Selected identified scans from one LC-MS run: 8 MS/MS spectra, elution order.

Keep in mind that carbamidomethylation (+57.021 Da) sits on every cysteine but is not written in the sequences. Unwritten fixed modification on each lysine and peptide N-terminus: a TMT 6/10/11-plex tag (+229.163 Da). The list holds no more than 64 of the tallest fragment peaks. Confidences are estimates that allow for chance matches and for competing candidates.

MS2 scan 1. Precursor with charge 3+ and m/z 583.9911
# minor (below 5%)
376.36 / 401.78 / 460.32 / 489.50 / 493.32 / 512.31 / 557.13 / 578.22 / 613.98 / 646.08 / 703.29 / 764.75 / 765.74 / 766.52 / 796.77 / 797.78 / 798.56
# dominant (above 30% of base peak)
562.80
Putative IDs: {"DDSVRPNM(ox)TLK": "fairly high, 90%"}
Mods: oxidation on M8
Precursor mass error: +1.0 ppm
Bonds covered: 1 of 10
Measured neutral mass: 1748.951 Da
Fragment assignments:
460.32 b2
578.22 parent-H2O+++
646.08 y9++

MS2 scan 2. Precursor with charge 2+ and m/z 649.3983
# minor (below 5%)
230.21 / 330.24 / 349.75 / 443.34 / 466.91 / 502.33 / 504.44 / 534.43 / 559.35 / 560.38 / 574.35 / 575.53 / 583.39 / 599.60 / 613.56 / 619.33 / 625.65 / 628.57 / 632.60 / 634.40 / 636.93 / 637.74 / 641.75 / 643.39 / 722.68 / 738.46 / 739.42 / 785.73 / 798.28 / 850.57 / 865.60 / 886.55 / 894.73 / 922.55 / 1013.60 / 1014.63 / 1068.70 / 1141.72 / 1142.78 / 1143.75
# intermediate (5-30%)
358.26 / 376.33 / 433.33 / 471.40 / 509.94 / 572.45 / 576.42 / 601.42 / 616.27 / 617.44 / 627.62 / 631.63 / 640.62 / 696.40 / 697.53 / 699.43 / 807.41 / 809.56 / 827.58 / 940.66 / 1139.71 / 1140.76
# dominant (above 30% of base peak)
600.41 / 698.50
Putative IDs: {"QLEPPAGK": "high, 99%"}
Mods: only the fixed ones
Precursor mass error: +1.0 ppm
Bonds covered: 7 of 7
Measured neutral mass: 1296.782 Da
Fragment assignments:
330.24 a1
358.26 b1
376.33 y1
433.33 y2
443.34 a2
471.40 b2
504.44 y3
572.45 a3
600.41 b3
601.42 y4
640.62 parent-H2O++
697.53 b4
698.50 y5
699.43 y5 isotope
809.56 y6-H2O
827.58 y6
865.60 b6
922.55 b7
940.66 y7

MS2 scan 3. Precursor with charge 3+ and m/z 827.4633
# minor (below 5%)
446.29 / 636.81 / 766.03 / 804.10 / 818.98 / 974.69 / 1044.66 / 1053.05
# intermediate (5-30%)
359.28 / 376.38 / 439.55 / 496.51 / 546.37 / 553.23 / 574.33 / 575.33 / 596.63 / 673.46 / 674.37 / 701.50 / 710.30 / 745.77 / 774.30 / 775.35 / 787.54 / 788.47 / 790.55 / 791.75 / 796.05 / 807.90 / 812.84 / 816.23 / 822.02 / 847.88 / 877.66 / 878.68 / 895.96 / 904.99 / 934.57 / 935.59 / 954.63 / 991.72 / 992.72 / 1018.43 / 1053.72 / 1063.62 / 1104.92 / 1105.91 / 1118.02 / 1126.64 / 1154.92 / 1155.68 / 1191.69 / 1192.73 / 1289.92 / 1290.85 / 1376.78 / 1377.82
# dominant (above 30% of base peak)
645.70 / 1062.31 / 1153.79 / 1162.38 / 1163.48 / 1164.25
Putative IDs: {"ESQVNFQEGQLNSGKK": "high, 99%"}
Mods: only the fixed ones
Precursor mass error: +1.7 ppm
Bonds covered: 13 of 15
Measured neutral mass: 2479.368 Da
Fragment assignments:
359.28 b1
376.38 y1
439.55 y4++
446.29 b2
496.51 y5++
546.37 a3
553.23 y6++
574.33 b3
575.33 b3 isotope
645.70 y8++
673.46 b4
674.37 b4 isotope
710.30 y9++
774.30 y10++
787.54 b5
788.47 b5 isotope
790.55 y3
791.75 y3 isotope
847.88 y11++
877.66 y4
878.68 y4 isotope
904.99 y12++
934.57 b6
935.59 b6 isotope
974.69 y5-NH3
991.72 y5
992.72 y5 isotope
1018.43 y14++
1104.92 y6
1191.69 b8
1289.92 y8
1376.78 b10
1377.82 b10 isotope

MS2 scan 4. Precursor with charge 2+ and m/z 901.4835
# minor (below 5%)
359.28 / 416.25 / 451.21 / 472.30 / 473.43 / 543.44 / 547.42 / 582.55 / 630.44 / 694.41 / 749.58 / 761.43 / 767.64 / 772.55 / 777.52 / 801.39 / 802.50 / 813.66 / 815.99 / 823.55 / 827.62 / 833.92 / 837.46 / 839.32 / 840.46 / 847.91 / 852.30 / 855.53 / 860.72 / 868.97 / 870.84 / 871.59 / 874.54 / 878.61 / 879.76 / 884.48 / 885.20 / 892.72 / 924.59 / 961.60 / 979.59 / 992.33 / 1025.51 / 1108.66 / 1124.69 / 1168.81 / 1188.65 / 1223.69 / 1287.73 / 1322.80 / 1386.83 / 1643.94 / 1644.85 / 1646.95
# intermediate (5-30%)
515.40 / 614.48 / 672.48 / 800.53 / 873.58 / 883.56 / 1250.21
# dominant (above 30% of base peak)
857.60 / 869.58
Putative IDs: {"WVVYTTEM(ox)NGK": "fairly high, 90%"}
Mods: oxidation on M8
Precursor mass error: +2.1 ppm
Bonds covered: 8 of 10
Measured neutral mass: 1800.952 Da
Fragment assignments:
515.40 b2
547.42 y3
614.48 b3
694.41 y4
777.52 b4
878.61 b5
879.76 b5 isotope
892.72 parent-H2O++
961.60 b6-H2O
979.59 b6
1025.51 y7
1108.66 b7
1188.65 y8
1287.73 y9
1386.83 y10

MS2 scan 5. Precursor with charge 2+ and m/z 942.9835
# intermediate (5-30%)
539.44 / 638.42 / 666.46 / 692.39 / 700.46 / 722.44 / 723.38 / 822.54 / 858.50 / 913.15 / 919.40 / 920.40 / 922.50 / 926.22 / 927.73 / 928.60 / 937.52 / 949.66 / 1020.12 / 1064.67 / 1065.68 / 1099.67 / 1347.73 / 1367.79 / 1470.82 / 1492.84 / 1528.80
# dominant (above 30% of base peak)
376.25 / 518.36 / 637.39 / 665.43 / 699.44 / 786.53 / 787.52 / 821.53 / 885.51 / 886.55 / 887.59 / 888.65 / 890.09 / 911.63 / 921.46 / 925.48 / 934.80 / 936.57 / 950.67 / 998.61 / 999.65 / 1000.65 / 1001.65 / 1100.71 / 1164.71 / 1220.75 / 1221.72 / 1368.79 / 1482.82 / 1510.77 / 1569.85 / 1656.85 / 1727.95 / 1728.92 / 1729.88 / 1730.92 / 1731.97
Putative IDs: {"SSNFGYITSCYK": "high, 99%"}
Mods: only the fixed ones
Precursor mass error: +1.7 ppm
Bonds covered: 8 of 11
Measured neutral mass: 1883.952 Da
Fragment assignments:
376.25 a2 or y1
518.36 b3
539.44 y2
665.43 b4
666.46 b4 isotope
699.44 y3
700.46 y3 isotope
722.44 b5
786.53 y4
885.51 b6
887.59 y5
998.61 b7
1000.65 y6
1099.67 b8
1220.75 y8
1367.79 y9
1492.84 b11-NH3

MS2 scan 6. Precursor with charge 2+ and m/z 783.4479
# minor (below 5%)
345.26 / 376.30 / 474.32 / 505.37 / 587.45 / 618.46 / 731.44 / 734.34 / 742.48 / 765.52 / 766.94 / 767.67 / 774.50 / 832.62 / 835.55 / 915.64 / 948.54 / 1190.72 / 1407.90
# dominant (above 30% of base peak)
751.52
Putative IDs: {"DELM(ox)TILEK": "fairly high, 90%"}
Mods: oxidation on M4
Precursor mass error: +1.6 ppm
Bonds covered: 6 of 8
Measured neutral mass: 1564.881 Da
Fragment assignments:
345.26 b1
376.30 y1
474.32 b2
505.37 y2
618.46 y3
774.50 parent-H2O++
835.55 b5
948.54 b6
1190.72 b8

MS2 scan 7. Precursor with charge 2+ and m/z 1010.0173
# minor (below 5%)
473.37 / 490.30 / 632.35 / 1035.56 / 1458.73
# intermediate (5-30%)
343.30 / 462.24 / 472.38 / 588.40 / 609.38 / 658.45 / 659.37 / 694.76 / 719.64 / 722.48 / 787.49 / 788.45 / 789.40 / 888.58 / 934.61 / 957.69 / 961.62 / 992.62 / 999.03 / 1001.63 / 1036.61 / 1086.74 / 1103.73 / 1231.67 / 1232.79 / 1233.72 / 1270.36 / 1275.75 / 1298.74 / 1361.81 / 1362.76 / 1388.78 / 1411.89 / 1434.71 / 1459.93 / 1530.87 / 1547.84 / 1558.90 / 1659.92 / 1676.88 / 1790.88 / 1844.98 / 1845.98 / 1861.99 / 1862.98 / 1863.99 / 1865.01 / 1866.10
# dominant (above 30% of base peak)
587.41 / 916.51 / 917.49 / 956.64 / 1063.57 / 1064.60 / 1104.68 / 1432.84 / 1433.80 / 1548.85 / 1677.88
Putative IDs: {"IEDAEEFPNLAVASER": "high, 99%"}
Mods: only the fixed ones
Precursor mass error: +2.0 ppm
Bonds covered: 11 of 15
Measured neutral mass: 2018.020 Da
Fragment assignments:
343.30 b1
462.24 y4
472.38 b2
587.41 b3
588.40 b3 isotope
632.35 y6
658.45 b4
787.49 b5
788.45 b5 isotope
888.58 a6
916.51 b6
956.64 y9
957.69 y9 isotope
1035.56 a7
1063.57 b7
1103.73 y10
1232.79 y11
1361.81 y12
1432.84 y13
1458.73 b11
1530.87 y14-NH3
1547.84 y14
1659.92 y15-NH3
1676.88 y15
1844.98 b15

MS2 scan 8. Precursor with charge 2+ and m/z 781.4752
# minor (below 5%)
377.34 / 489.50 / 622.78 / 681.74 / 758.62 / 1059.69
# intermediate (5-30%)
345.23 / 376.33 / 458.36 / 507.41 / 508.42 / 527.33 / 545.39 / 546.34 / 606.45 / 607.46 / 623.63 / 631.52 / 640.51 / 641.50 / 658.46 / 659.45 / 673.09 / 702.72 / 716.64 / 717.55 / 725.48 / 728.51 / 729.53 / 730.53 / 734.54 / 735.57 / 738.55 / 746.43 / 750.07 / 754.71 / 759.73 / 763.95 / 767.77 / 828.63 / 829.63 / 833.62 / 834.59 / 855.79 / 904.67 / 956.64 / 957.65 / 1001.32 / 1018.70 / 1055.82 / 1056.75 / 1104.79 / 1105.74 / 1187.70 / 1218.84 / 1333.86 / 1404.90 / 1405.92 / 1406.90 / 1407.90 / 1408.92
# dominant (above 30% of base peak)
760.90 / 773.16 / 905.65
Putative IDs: {"DLSIAVQVMK": "high, 99%"}
Mods: only the fixed ones
Precursor mass error: +2.8 ppm
Bonds covered: 9 of 9
Measured neutral mass: 1560.936 Da
Fragment assignments:
345.23 b1
376.33 y1
377.34 y1 isotope
458.36 b2
489.50 y2-H2O
507.41 y2
508.42 y2 isotope
527.33 b3-H2O
545.39 b3
546.34 b3 isotope
606.45 y3
607.46 y3 isotope
640.51 b4-H2O
658.46 b4
729.53 b5
734.54 y4
828.63 b6
833.62 y5
904.67 y6
956.64 b7
1055.82 b8
1104.79 y8

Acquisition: The sample was obtained from Homo sapiens. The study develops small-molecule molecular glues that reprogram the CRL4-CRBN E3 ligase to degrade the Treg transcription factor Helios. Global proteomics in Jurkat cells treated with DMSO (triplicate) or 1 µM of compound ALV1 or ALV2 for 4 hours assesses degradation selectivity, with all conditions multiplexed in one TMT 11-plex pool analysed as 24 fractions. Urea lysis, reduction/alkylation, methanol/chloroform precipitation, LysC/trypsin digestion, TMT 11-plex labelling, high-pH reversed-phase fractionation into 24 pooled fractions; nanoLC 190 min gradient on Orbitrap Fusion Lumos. Experimental condition: run type: fraction series; strain: Jurkat; material: cells; health: T-cell acute lymphoblastic leukemia cell line; time: 4 hours; tmt channels: vehicle (DMSO) x3, ALV1 1 µM, ALV2 1 µM; fraction: 20. Digestion: trypsin. Mass spectrometer Orbitrap Fusion Lumos, fragmentation CID. Fragments were measured at unit resolution, so match them within 0.5 m/z.